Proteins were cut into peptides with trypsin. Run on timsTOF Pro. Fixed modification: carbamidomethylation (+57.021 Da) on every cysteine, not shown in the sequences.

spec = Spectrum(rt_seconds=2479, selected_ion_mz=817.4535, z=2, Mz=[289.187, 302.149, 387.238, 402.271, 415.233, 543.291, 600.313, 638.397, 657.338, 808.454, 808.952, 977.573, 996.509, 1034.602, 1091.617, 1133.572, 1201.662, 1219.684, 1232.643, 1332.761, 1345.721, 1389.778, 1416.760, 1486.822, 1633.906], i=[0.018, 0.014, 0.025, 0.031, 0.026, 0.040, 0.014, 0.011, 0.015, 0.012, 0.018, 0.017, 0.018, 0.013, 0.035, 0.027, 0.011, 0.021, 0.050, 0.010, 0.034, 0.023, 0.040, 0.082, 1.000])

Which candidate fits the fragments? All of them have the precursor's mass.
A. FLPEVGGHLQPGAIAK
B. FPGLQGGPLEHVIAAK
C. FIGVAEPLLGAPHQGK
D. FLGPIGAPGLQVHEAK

Pick B, FPGLQGGPLEHVIAAK.

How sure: confident
Peak labels:
* 289.187 = y3
* 302.149 = b3
* 387.238 = a4
* 402.271 = y4
* 415.233 = b4
* 543.291 = b5
* 600.313 = b6
* 638.397 = y6
* 657.338 = b7
* 808.454 = parent-H2O^2
* 808.952 = parent-H2O^2 isotope
* 977.573 = y9
* 996.509 = b10
* 1034.602 = y10
* 1091.617 = y11
* 1133.572 = b11
* 1201.662 = y12-H2O
* 1219.684 = y12
* 1232.643 = b12
* 1332.761 = y13
* 1345.721 = b13
* 1389.778 = y14
* 1416.760 = b14
* 1486.822 = y15
* 1633.906 = parent